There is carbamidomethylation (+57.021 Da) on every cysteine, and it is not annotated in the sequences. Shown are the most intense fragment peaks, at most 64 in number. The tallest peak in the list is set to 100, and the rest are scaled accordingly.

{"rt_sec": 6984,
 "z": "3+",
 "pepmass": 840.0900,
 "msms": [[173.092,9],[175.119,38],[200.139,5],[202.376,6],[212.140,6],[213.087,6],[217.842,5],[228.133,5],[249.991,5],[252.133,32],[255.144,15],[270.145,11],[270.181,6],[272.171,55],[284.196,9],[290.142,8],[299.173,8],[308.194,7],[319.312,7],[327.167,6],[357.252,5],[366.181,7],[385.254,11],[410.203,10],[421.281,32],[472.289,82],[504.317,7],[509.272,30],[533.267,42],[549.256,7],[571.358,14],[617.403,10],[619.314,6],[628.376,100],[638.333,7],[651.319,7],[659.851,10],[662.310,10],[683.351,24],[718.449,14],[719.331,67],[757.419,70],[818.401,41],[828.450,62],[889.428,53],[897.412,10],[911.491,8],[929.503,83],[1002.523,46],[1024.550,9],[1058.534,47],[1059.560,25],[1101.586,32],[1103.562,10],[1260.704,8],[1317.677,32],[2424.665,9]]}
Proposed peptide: ASPATVQWLLDNYETAEGVSLPR selected as M+1
P(correct): 0.65
Alternatives: ASPATVQ(deam)WLLDNYETAEGVSLPR (0.10); ASPATVQWLLDN(deam)YETAEGVSLPR (0.10)
Precursor neutral mass: 2517.248 Da (M+1 peak)
Fragment matches under the best match: 628.376 -> y6, 929.503 -> y9, 472.289 -> y4, 757.419 -> y7, 828.450 -> y8, 272.171 -> y2, 175.119 -> y1, 252.133 -> PAT-H2O internal, 509.272 -> b6-H2O, 683.351 -> PATVQW internal, 255.144 -> y2-NH3, 571.358 -> y5, 270.145 -> PAT internal, 385.254 -> y3, 410.203 -> b5-H2O, 173.092 -> AT internal, 299.173 -> a4, 911.491 -> y9-H2O, 327.167 -> b4, 228.133 -> a3

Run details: The origin of the sample is Homo sapiens. Sample details: material: cultured cells; fraction: HILIC fraction 12. enzyme=trypsin. Note that fragmentation was by HCD.